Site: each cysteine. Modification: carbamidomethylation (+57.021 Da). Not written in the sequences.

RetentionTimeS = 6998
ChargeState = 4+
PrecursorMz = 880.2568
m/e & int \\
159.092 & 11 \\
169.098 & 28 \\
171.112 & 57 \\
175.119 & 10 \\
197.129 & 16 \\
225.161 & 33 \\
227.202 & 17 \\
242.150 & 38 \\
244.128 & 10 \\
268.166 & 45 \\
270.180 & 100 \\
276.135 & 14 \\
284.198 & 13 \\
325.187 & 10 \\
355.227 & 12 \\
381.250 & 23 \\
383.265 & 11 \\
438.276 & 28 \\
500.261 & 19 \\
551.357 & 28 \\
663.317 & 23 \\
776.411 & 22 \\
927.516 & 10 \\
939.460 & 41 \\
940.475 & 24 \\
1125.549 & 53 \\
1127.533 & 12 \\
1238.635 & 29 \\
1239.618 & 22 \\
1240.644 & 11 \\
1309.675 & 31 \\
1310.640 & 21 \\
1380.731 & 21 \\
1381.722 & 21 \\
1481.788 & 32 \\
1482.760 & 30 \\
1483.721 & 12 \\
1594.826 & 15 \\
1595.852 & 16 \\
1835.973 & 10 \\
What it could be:
* GLVLPAVLGITFGAFLIGALLTAALWYIYSHTR (confidence 90%)
Modified residues: none
Molecular formula: C172H265N39O40
Precursor mass error: +2.3 ppm
Bonds covered: 15 of 32
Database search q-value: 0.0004
Species: Homo sapiens
Neutral mass: 3516.998 Da
Residues the ladder does not order: G1-L2, P5-A6, V7-I17, G18-L20, L21-T22, S30-T32
Fragment ions: 270.18 -> b3, 171.11 -> b2, 1125.55 -> y8, 268.17 -> int(PAV), 939.46 -> y7, 242.15 -> int(IGA), 1309.68 -> y10, 1238.64 -> y9, 169.10 -> int(PA), 551.36 -> b6, 381.25 -> int(VLPA), 663.32 -> y5, 776.41 -> y6, 1380.73 -> y11, 500.26 -> y4, 1594.83 -> y13, 276.14 -> int(FGA), 284.20 -> int(AVL), 383.27 -> b4, 159.09 -> immonium W, 244.13 -> int(TAA), 1835.97 -> y16, 175.12 -> y1

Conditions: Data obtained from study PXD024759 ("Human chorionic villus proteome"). Organism: Homo sapiens. Sample details: material: chorionic villus. Cleavage enzyme: trypsin. Tandem mass spectra were obtained on Q Exactive.